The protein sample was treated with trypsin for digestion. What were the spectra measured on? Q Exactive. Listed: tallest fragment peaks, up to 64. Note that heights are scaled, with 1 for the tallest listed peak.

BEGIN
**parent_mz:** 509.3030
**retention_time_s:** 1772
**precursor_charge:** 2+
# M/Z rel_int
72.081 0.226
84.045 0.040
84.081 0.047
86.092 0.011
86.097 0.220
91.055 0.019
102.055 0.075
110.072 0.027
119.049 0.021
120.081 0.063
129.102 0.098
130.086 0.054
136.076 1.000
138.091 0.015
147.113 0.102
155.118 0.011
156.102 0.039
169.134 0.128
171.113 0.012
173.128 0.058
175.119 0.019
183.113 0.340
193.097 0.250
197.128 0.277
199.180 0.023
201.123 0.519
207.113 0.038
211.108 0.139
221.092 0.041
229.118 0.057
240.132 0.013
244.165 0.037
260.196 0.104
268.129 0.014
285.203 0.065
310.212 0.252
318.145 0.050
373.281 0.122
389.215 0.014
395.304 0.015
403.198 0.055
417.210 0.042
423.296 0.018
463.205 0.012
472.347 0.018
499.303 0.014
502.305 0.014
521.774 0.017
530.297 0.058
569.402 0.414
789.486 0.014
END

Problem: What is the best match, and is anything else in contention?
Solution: EVGYPVIIK
How sure: secure
Alternative assignments: -

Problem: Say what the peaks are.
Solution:
imm V: 72.081
imm E-18: 84.045
imm K-17: 84.081
imm L/I: 86.097
a(1): 102.055
y(1)-18: 129.102
y(1)-17: 130.086
imm Y: 136.076
y(1): 147.113
internal PV-28: 169.134
internal GY-28: 193.097
internal PV: 197.128
a(2): 201.123
b(2)-18: 211.108
internal GY: 221.092
b(2): 229.118
y(2): 260.196
b(3)-18: 268.129
y(5)^2: 285.203
internal PVI: 310.212
internal GYP: 318.145
y(3): 373.281
internal VGYP: 417.210
internal PVII: 423.296
y(4): 472.347
y(5): 569.402
y(7): 789.486

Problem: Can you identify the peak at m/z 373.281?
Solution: The peak at m/z 373.281 belongs to y(3), i.e. the last 3 residues (IIK), charge 1+.

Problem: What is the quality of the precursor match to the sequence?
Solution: The error is +0.8 ppm, given a calculated m/z of 509.3026.